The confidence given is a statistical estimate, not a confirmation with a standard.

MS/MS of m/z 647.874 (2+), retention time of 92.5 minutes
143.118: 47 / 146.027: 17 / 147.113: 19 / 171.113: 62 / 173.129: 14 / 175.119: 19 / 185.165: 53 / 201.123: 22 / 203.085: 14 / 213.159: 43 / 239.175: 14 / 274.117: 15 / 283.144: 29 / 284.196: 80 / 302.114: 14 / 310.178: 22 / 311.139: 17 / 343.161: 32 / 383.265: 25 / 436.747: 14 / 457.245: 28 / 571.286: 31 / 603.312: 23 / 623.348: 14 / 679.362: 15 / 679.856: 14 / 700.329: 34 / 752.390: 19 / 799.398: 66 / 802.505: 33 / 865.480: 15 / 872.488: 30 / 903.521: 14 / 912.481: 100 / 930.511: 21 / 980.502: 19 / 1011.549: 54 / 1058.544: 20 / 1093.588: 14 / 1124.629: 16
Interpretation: ALVVLVENFYK - 65%; else AVLVLVENFYK - 35%
Measured neutral mass: 1293.733 Da
Peaks accounted for for the first candidate: {"147.113": "y1", "185.165": "internal LV-28", "213.159": "internal LV", "283.144": "internal FY-28", "284.196": "b3", "310.178": "y2", "311.139": "internal FY", "343.161": "internal VEN", "383.265": "b4", "457.245": "y3", "571.286": "y4", "700.329": "y5", "799.398": "y6", "912.481": "y7", "1011.549": "y8", "1093.588": "y9-17"}

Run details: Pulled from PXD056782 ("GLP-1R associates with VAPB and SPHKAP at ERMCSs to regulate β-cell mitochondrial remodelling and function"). organism=Rattus norvegicus. The study asks how the activated GLP-1 receptor in pancreatic beta cells links to mitochondrial remodelling. Anti-FLAG co-immunoprecipitates from rat INS-1 832/3 cells stably expressing SNAP/FLAG-tagged human GLP-1R were analysed by label-free LC-MS/MS to define receptor interactors under vehicle versus brief agonist stimulation. Digestion: trypsin. Precursors were fragmented using HCD; instrument: Q Exactive.